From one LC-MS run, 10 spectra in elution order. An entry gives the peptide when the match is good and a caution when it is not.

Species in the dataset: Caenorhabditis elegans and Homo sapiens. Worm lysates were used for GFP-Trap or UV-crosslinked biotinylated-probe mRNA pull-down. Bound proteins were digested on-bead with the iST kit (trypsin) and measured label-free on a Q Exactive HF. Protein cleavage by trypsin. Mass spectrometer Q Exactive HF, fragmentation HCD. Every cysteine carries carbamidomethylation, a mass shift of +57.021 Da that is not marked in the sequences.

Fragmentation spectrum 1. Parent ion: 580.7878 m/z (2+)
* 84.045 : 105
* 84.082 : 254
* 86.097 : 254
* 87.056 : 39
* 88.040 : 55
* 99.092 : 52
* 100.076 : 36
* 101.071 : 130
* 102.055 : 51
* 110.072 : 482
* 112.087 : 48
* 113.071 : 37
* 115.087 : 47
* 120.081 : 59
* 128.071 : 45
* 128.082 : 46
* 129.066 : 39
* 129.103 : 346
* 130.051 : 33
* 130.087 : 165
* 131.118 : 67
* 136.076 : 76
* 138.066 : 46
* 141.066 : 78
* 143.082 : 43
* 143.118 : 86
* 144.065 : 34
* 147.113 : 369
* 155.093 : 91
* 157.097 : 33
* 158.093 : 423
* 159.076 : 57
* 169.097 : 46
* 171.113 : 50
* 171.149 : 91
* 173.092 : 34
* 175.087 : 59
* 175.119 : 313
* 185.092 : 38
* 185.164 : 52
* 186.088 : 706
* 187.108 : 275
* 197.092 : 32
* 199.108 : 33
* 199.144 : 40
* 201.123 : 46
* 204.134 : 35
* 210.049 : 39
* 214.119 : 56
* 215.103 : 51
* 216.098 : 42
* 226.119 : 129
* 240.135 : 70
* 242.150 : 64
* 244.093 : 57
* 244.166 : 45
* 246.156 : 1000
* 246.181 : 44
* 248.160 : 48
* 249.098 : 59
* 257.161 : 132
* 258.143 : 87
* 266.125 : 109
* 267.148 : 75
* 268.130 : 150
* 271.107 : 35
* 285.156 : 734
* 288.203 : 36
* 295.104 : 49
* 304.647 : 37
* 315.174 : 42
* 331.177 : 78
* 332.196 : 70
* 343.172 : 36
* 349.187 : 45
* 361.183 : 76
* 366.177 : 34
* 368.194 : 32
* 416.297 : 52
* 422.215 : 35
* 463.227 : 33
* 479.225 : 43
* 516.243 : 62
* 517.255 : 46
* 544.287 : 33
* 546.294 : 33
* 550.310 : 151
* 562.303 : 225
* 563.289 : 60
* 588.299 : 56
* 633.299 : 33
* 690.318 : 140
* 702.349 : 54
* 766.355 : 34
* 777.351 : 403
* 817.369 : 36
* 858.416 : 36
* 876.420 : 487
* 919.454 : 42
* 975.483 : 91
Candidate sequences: {"NAVVSGSGQN(+0.98)AR": "98%"}
Formula: C45H77N17O19 | Intensity explained: 52% | From protein: Transthyretin-like family protein (ttr-26, Q9XXR5) | Location: 111-122 | Neutral mass: 1159.561 Da
Marked peaks: 175.12 [y1], 246.16 [y2], 361.18 [y3], 633.30 [y6], 690.32 [y7], 777.35 [y8], 876.42 [y9], 975.48 [y10], 186.09 [b2], 285.16 [b3], 343.17 [y3-H2O], 858.42 [y9-H2O], 267.15 [b3-H2O], 268.13 [b3-NH3], 87.06 [a1], 158.09 [a2], 257.16 [a3], 143.12 [int AV-CO], 169.10 [int VS-H2O], 171.11 [int AV], 171.15 [int VV-CO], 187.11 [int VS], 199.14 [int VV], 216.10 [int QN(+0.98)-CO], 244.09 [int QN(+0.98)], 84.05 [imm Q-NH3], 101.07 [imm Q], 112.09 [imm R-NH3]

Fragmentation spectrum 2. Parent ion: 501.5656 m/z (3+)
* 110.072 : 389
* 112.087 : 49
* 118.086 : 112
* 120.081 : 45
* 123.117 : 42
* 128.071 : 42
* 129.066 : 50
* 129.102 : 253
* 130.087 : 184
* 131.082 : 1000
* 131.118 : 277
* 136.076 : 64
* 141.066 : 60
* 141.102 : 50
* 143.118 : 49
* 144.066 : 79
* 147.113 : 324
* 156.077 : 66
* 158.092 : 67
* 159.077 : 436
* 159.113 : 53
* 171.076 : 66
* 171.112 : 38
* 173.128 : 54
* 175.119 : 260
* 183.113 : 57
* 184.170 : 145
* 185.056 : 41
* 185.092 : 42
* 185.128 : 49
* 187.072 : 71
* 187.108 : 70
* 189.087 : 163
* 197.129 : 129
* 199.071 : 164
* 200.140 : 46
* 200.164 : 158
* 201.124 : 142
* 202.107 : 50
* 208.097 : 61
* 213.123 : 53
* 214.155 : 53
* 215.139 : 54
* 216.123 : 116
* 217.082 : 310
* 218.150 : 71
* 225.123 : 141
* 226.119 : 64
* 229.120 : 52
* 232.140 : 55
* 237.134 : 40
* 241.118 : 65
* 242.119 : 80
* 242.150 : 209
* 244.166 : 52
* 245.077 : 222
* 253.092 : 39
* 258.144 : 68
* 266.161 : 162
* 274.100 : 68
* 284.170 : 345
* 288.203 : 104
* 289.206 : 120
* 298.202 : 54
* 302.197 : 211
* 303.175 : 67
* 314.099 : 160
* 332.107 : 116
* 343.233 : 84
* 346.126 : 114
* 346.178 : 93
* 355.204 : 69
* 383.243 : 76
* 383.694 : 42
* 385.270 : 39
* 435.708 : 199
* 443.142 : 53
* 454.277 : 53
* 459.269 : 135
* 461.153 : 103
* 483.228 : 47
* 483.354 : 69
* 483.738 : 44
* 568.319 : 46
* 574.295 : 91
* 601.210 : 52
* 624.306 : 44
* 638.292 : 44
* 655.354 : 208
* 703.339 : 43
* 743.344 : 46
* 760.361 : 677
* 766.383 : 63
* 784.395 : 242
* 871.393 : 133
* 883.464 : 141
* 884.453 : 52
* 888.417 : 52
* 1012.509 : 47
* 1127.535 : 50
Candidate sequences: {"SADTDEVESNAVHK picked at isotope +1": "99%"}
Formula: C60H96N18O27 | Intensity explained: 40% | From protein: Transmembrane and coiled-coil domains protein 2 (C15H9.4, Q18025) | Location: 180-193 | Neutral mass: 1501.675 Da (M+1 peak)
Marked peaks: 147.11 [y1], 284.17 [y2], 383.24 [y3], 454.28 [y4], 568.32 [y5], 655.35 [y6], 784.40 [y7], 883.46 [y8], 1012.51 [y9], 1127.54 [y10], 159.08 [b2], 274.10 [b3], 129.10 [y1-H2O], 130.09 [y1-NH3], 266.16 [y2-H2O], 766.38 [y7-H2O], 383.69 [y7-H2O++], 141.07 [b2-H2O], 601.21 [b6-H2O], 131.08 [a2], 314.10 [int DTD-H2O], 332.11 [int DTD], 346.13 [int TDE], 461.15 [int DTDE], 110.07 [imm H]

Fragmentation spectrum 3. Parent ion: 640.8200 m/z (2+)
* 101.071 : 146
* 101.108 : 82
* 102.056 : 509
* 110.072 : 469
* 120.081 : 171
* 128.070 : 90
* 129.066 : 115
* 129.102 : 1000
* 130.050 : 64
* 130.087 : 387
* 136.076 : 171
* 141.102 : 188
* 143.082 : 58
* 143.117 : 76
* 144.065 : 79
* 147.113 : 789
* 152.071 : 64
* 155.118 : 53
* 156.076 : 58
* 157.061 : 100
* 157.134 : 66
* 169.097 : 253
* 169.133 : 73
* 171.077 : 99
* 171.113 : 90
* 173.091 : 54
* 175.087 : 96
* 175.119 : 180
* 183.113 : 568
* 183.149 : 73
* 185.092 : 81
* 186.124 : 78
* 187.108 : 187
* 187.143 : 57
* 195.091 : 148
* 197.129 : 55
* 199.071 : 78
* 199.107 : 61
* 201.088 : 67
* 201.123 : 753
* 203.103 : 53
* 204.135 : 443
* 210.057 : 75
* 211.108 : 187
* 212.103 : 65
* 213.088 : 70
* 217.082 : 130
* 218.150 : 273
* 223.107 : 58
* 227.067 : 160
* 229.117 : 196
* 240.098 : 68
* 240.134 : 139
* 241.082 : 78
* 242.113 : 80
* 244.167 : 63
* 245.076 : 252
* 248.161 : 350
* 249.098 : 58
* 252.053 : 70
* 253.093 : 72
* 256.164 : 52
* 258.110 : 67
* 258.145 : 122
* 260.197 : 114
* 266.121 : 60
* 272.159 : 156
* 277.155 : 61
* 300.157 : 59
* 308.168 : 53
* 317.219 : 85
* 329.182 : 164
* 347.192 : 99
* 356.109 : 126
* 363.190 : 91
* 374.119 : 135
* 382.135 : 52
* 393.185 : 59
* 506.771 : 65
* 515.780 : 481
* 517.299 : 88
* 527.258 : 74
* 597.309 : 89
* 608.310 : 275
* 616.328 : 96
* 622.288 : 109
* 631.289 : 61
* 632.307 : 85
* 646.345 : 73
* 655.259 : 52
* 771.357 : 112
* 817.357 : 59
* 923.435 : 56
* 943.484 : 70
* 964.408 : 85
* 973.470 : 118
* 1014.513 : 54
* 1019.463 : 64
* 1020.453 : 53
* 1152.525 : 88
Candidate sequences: no peptide assigned
Neutral mass: 1279.625 Da

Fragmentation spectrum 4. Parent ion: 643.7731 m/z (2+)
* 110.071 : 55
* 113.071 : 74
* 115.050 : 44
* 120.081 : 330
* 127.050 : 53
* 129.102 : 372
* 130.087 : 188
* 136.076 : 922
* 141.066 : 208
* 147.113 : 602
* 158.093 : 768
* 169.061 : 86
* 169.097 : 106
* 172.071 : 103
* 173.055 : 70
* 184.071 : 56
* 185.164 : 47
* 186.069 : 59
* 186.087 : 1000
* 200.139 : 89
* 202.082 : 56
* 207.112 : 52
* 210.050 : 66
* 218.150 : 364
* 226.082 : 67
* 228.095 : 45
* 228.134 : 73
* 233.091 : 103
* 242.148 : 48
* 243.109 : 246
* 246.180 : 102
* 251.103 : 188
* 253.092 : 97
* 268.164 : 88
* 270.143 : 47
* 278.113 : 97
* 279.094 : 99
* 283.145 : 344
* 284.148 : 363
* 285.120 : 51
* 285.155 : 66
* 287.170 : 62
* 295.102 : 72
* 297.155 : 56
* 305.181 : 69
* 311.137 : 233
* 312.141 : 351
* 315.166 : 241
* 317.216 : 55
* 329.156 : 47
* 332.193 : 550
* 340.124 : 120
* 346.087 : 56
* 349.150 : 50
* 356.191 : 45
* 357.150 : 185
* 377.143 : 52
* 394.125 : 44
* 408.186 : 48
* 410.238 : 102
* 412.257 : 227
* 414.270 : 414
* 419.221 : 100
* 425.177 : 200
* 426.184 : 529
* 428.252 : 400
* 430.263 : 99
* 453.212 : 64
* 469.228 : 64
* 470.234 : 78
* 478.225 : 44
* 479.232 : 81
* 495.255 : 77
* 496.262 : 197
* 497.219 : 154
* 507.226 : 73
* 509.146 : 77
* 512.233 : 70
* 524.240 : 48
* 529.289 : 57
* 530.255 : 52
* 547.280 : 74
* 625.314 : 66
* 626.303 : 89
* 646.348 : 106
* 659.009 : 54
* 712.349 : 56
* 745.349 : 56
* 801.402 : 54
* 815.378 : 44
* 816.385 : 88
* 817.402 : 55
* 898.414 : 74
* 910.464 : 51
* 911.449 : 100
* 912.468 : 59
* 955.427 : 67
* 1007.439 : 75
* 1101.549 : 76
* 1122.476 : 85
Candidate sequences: {"YDDDMVQNSAK picked at isotope +1": "99%"}
Formula: C52H80N14O22S | Intensity explained: 26% | From protein: ABC-type antigen peptide transporter (haf-9, O44897) | Location: 625-635 | Neutral mass: 1285.532 Da (M+1 peak)
Marked peaks: 147.11 [y1], 218.15 [y2], 305.18 [y3], 419.22 [y4], 547.28 [y5], 646.35 [y6], 1007.44 [y9], 1122.48 [y10], 279.09 [b2], 394.13 [b3], 509.15 [b4], 129.10 [y1-H2O], 130.09 [y1-NH3], 200.14 [y2-H2O], 287.17 [y3-H2O], 530.26 [y5-NH3], 315.17 [y6-NH3++], 251.10 [a2], 346.09 [int DDD], 136.08 [imm Y]

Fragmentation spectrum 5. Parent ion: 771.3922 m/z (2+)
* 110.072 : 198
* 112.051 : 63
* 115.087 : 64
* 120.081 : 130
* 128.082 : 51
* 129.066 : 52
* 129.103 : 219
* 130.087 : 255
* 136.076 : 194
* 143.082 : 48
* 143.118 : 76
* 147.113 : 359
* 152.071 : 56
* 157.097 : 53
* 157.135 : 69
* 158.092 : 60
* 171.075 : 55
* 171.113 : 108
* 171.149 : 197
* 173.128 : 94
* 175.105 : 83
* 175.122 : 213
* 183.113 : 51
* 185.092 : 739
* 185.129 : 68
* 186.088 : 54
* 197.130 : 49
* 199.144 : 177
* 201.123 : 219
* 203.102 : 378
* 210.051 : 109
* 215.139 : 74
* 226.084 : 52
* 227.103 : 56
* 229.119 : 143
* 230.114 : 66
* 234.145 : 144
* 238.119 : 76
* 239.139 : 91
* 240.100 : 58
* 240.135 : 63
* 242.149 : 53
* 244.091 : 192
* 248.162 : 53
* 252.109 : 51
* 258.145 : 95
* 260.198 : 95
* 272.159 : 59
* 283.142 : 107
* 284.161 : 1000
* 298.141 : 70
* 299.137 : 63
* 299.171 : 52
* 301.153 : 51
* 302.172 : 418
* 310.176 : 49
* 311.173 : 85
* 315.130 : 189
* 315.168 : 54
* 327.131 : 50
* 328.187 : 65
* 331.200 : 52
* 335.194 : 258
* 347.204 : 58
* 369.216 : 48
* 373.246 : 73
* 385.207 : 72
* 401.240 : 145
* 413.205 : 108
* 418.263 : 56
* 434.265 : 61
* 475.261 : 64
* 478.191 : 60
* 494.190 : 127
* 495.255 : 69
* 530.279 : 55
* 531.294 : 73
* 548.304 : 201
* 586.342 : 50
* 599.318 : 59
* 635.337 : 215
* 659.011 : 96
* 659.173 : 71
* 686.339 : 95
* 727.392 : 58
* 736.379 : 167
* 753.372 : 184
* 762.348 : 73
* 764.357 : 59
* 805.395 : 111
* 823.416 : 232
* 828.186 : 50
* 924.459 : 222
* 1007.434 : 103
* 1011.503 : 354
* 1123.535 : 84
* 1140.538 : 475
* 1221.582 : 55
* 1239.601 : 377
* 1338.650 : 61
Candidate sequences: {"TTVVESTSTSGGVTSK picked at isotope +1": "99%"}
Formula: C62H109N17O28 | Intensity explained: 61% | From protein: Phospholipase (pld-1, G5EDU3) | Location: 813-828 | Neutral mass: 1540.770 Da (M+1 peak)
Marked peaks: 147.11 [y1], 234.15 [y2], 335.19 [y3], 434.27 [y4], 548.30 [y6], 635.34 [y7], 736.38 [y8], 823.42 [y9], 924.46 [y10], 1011.50 [y11], 1140.54 [y12], 1239.60 [y13], 203.10 [b2], 302.17 [b3], 401.24 [b4], 530.28 [b5], 805.40 [b8], 129.10 [y1-H2O], 130.09 [y1-NH3], 1221.58 [y13-H2O], 185.09 [b2-H2O], 284.16 [b3-H2O], 175.11 [a2], 373.25 [a4], 157.10 [int GV], 171.15 [int VV-CO], 173.13 [int TV-CO], 183.11 [int TV-H2O], 199.14 [int VV], 201.12 [int TV], 229.12 [int VE], 240.14 [int GVT-H2O], 258.15 [int GVT], 301.15 [int SGGV], 310.18 [int VVE-H2O], 315.17 [int GGVT], 328.19 [int VVE]

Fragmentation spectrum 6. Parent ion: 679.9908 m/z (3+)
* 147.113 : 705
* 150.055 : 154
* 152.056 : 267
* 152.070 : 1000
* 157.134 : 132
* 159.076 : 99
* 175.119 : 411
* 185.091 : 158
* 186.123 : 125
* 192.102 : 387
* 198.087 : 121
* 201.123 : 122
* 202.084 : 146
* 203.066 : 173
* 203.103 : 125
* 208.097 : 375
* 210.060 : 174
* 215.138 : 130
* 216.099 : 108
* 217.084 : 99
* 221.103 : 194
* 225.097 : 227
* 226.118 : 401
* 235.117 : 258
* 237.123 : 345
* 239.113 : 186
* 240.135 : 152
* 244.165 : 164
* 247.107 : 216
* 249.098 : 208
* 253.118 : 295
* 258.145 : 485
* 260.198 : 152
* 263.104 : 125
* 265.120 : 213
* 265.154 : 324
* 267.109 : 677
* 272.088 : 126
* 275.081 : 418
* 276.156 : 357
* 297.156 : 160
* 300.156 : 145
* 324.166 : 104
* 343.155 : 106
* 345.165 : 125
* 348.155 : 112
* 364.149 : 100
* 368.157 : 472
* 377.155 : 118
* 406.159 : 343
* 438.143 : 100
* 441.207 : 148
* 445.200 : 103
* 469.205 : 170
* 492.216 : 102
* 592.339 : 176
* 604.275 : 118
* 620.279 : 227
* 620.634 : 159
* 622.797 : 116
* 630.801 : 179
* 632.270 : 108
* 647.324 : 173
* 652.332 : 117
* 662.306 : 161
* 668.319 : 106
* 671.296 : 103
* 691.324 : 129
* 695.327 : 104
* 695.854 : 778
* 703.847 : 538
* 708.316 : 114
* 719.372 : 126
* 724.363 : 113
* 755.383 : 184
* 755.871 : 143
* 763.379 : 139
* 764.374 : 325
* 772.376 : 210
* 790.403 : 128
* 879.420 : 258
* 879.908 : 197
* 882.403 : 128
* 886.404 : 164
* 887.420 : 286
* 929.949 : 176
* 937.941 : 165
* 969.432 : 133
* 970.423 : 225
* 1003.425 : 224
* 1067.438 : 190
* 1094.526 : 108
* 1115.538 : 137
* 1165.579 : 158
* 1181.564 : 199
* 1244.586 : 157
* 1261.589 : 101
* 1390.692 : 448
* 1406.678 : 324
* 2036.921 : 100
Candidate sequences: {"YTTEHP(+15.99)QAEQIRYEEK": "65%", "YTTEH(+15.99)PQAEQIRYEEK": "5%"}
The peaks do not settle the modification site.
Neutral mass: 2036.951 Da
Marked peaks (top candidate): 147.11 [y1], 276.16 [y2], 203.10 [y3++], 724.36 [y5], 1094.53 [y8], 1165.58 [y9], 647.32 [y10++], 1406.68 [y11], 703.85 [y11++], 772.38 [y12++], 887.42 [y14++], 937.94 [y15++], 265.12 [b2], 632.27 [b5], 258.15 [y2-H2O], 695.33 [y11-NH3++], 763.38 [y12-H2O++], 247.11 [b2-H2O], 348.16 [b3-H2O], 364.15 [b6-H2O++], 237.12 [a2], 604.28 [a5], 368.16 [int TEH], 469.21 [int TTEH]

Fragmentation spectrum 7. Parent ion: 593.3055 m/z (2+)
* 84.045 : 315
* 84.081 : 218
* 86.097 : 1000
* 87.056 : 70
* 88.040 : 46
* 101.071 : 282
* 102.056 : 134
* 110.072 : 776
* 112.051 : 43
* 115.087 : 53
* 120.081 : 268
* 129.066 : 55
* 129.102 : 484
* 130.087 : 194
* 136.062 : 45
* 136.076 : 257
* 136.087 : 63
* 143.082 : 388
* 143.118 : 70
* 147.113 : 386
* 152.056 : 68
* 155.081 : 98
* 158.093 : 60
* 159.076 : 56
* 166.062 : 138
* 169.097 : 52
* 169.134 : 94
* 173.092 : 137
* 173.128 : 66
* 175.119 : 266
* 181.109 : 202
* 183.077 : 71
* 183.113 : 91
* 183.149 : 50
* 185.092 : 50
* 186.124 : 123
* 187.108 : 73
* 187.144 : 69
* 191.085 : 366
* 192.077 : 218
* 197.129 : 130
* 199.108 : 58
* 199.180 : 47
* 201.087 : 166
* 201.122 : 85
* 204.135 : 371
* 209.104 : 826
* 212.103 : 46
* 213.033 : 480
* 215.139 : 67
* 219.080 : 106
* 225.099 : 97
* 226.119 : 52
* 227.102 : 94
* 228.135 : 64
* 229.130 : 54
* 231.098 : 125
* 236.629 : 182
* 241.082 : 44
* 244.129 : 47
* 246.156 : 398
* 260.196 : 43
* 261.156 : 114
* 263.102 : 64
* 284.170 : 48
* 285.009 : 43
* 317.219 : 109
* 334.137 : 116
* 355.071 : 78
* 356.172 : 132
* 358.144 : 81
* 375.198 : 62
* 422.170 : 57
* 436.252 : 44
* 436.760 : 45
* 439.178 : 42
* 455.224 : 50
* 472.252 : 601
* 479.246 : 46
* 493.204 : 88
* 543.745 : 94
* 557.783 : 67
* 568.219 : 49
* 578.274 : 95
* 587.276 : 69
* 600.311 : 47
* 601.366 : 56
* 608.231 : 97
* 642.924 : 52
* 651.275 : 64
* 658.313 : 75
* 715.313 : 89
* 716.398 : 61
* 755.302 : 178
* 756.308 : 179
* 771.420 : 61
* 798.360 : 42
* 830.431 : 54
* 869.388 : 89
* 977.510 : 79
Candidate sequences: {"AHFNN(+0.98)GNLIGK": "95%"}
Formula: C52H80N16O16 | Intensity explained: 40% | From protein: Tetratricopeptide repeat protein 38 (CELE_Y54G11A.4, Q9XW02) | Location: 151-161 | Neutral mass: 1184.596 Da
Marked peaks: 147.11 [y1], 204.14 [y2], 317.22 [y3], 601.37 [y6], 716.40 [y7], 830.43 [y8], 977.51 [y9], 557.78 [y10++], 209.10 [b2], 356.17 [b3], 756.31 [b7], 869.39 [b8], 129.10 [y1-H2O], 130.09 [y1-NH3], 186.12 [y2-H2O], 187.11 [y2-NH3], 568.22 [b5-NH3], 181.11 [a2], 84.08 [imm K-NH3], 86.10 [imm L/I], 87.06 [imm N], 110.07 [imm H], 120.08 [imm F]

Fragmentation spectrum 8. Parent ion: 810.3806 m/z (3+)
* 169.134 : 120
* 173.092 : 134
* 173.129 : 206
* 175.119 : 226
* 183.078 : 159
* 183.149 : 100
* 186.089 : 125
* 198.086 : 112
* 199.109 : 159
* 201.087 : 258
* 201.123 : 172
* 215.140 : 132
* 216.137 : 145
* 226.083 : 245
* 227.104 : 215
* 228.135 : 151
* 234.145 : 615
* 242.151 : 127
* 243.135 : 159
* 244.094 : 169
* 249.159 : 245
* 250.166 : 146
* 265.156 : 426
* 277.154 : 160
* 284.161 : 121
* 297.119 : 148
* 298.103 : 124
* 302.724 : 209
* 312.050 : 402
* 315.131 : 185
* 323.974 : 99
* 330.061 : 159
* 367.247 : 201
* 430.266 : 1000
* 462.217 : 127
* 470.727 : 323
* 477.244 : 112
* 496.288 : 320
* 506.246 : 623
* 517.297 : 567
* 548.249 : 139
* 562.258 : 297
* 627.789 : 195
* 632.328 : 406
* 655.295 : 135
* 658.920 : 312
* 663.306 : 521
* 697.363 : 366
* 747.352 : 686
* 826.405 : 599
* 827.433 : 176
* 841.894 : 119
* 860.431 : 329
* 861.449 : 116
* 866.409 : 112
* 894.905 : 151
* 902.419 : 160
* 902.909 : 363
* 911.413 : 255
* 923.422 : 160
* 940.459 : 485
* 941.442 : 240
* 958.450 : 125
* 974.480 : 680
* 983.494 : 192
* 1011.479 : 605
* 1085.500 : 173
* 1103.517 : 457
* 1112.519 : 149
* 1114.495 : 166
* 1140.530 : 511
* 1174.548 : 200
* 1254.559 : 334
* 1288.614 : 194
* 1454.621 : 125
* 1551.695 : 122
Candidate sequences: {"RPLESNENAENAENLDDSPVSK picked at isotope +1": "99%"}
Formula: C98H158N30O42 | Intensity explained: 68% | From protein: DZF domain-containing protein (zfr-1, E9RKC7) | Location: 732-753 | Neutral mass: 2428.120 Da (M+1 peak)
Marked peaks: 234.15 [y2], 430.27 [y4], 517.30 [y5], 632.33 [y6], 747.35 [y7], 860.43 [y8], 974.48 [y9], 1103.52 [y10], 1174.55 [y11], 1288.61 [y12], 367.25 [b3], 496.29 [b4], 697.36 [b6], 826.41 [b7], 940.46 [b8], 470.73 [b8++], 1011.48 [b9], 506.25 [b9++], 1140.53 [b10], 1254.56 [b11], 627.79 [b11++], 663.31 [b12++], 216.14 [y2-H2O], 1085.50 [y10-H2O], 175.12 [b3-H2O++], 462.22 [b8-NH3++], 562.26 [b10-NH3++], 983.49 [a9], 173.09 [int AE-CO], 183.08 [int AE-H2O], 186.09 [int NA], 201.09 [int AE], 215.14 [int LE-CO], 226.08 [int NE-H2O], 228.14 [int NL], 243.14 [int LE], 244.09 [int NE], 284.16 [int SPV], 297.12 [int ENA-H2O], 315.13 [int ENA]

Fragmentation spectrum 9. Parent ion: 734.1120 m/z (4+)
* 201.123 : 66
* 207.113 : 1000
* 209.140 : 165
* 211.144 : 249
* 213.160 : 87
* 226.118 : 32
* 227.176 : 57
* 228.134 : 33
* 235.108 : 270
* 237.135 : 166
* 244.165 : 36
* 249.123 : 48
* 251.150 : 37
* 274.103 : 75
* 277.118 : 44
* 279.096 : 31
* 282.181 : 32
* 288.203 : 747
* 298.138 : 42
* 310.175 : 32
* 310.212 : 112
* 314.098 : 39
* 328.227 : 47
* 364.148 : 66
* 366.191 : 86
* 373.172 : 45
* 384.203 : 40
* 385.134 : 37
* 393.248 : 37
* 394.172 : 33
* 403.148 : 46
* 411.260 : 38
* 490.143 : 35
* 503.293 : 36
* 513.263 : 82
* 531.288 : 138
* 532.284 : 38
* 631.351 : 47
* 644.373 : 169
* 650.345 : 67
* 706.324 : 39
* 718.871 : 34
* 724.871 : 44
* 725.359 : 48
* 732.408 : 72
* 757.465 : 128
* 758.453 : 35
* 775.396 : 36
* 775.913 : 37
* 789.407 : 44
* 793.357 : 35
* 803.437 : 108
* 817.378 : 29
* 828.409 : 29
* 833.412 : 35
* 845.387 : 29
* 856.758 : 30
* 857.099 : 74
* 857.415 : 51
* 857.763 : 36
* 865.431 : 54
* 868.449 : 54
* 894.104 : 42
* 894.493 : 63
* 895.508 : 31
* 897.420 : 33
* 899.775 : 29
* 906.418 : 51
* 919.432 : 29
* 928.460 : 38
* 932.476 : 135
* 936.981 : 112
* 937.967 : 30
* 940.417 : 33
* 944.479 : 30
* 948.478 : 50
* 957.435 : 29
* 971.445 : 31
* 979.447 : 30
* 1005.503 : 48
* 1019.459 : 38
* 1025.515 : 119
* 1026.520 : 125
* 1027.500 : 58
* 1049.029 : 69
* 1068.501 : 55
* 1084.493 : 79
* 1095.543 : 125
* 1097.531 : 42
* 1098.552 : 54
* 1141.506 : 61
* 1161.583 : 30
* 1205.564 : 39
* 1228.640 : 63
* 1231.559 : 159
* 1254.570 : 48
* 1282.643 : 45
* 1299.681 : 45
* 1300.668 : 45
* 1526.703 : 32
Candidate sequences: {"SFESDAVVSHHADLHAGNYHLIGADLR picked at isotope +2": "99%"}
Formula: C128H191N39O41 | Intensity explained: 48% | From protein: Leucine carboxyl methyltransferase 1 (lcmt-1, P46554) | Location: 157-183 | Neutral mass: 2932.419 Da (M+2 peak)
Marked peaks: 288.20 [y2], 531.29 [y5], 644.37 [y6], 757.47 [y7], 1228.64 [y11], 1299.68 [y12], 650.35 [y12++], 718.87 [y13++], 868.45 [y16++], 936.98 [y17++], 1005.50 [y18++], 1049.03 [y19++], 1098.55 [y20++], 789.41 [y22+++], 856.76 [y24+++], 899.78 [y25+++], 235.11 [b2], 364.15 [b3], 1019.46 [b19++], 1282.64 [y12-NH3], 928.46 [y17-NH3++], 817.38 [b8-H2O], 207.11 [a2], 227.18 [int LI], 249.12 [int FE-CO], 251.15 [int LH], 274.10 [int SDA], 277.12 [int FE], 373.17 [int SDAV], 403.15 [int ESDA], 857.10 [y24+++ 13C]

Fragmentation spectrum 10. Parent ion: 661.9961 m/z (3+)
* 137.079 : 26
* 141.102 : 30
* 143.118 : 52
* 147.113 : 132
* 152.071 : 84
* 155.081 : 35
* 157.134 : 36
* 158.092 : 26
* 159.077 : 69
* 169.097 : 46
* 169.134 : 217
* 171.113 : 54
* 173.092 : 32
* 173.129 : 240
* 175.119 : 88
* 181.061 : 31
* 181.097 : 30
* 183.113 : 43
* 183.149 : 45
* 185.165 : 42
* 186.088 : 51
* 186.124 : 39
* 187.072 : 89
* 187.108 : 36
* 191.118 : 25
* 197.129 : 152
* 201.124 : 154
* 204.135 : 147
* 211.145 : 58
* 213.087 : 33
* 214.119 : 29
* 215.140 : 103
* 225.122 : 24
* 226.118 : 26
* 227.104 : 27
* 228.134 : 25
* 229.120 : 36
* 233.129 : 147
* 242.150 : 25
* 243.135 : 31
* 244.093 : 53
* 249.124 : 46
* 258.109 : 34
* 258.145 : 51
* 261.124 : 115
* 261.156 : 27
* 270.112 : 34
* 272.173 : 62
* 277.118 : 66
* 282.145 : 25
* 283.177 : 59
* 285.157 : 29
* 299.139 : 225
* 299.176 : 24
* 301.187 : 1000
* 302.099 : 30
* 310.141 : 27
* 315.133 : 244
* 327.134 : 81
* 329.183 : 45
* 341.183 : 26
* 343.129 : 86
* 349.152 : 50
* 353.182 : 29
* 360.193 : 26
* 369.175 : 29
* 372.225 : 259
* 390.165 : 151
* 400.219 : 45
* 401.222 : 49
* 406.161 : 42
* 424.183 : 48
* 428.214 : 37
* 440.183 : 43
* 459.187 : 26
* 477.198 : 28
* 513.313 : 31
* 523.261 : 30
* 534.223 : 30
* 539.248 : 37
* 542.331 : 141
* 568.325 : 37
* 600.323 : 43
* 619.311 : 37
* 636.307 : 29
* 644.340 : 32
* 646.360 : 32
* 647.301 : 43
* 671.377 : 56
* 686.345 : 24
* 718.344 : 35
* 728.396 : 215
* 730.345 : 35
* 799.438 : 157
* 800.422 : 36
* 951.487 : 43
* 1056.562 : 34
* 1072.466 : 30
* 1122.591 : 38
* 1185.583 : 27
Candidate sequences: {"YYP(+15.99)VPYESGLAGEGLAPGK": "55%", "YYPVP(+15.99)YESGLAGEGLAPGK": "15%"}
The peaks do not settle the modification site.
Neutral mass: 1982.966 Da
Marked peaks (top candidate): 147.11 [y1], 204.14 [y2], 301.19 [y3], 372.23 [y4], 542.33 [y6], 671.38 [y7], 728.40 [y8], 799.44 [y9], 400.22 [y9++], 1056.56 [y12], 327.13 [b2], 440.18 [b3], 539.25 [b4], 636.31 [b5], 1072.47 [b9], 186.12 [y2-H2O], 187.11 [y2-NH3], 283.18 [y3-H2O], 299.14 [a2], 226.12 [int APG], 242.15 [int GLA], 244.09 [int GEG], 258.11 [int AGE], 258.15 [int SGL], 315.13 [int AGEG], 329.18 [int SGLA], 360.19 [int VPY], 390.17 [int PYE], 477.20 [int PYES], 534.22 [int PYESG], 647.30 [int PYESGL]